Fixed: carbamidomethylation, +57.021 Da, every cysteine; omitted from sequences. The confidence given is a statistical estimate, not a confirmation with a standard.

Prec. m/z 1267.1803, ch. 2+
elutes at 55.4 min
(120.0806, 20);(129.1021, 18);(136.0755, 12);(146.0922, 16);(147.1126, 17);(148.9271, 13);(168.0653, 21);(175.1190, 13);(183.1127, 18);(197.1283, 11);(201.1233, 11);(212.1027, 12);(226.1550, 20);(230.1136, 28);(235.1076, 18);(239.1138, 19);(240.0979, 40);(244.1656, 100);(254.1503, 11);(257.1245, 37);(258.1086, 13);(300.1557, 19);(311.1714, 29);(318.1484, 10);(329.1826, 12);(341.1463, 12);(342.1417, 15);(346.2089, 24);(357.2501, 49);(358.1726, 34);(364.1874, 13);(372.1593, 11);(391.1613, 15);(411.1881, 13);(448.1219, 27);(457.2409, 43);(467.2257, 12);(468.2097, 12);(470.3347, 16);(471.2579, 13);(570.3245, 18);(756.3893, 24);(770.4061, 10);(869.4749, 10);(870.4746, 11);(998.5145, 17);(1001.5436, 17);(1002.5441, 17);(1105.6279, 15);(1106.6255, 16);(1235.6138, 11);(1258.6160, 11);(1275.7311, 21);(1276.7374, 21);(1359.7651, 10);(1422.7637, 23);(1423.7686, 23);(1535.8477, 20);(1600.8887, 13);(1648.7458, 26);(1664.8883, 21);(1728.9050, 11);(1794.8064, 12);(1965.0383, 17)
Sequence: VTQQIDALEIM[Oxidation]GINSASYLILPK
How sure: confident
Alternatives: none
Mods: oxidation on M11
Precursor mass error: -1.9 ppm
Matched intensity: 55%
Backbone bonds with an ion: 14 of 22
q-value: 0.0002
Measured neutral mass: 2532.346 Da
Interpreted peaks: 147.1126: y1 | 244.1656: y2 | 357.2501: y3 | 470.3347: y4 | 1105.6279: y10 | 1275.7311: y12 | 1422.7637: y13 | 1535.8477: y14 | 1664.8883: y15 | 201.1233: b2 | 329.1826: b3 | 457.2409: b4 | 570.3245: b5 | 756.3893: b7 | 869.4749: b8 | 998.5145: b9 | 129.1021: y1-H2O | 226.1550: y2-H2O | 1600.8887: y15-CH4SO | 183.1127: b2-H2O | 311.1714: b3-H2O | 300.1557: internal IDA | 318.1484: internal IM[Oxidation]G | 358.1726: internal TQQ | 364.1874: internal SYL | 471.2579: internal TQQI | 136.0755: immonium Y | 870.4746: b8 isotope | 1106.6255: y10 isotope | 1276.7374: y12 isotope | 1423.7686: y13 isotope

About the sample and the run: Organism(s): Prevotella intermedia ATCC 25611 = DSM 20706. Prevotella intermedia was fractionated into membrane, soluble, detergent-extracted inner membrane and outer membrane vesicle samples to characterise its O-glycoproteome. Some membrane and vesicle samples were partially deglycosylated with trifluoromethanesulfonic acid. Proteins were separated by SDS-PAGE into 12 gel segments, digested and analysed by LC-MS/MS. Recorded for this sample: strain: ATCC 25611. Cleaved with trypsin. Analysis was carried out on Orbitrap Fusion Lumos.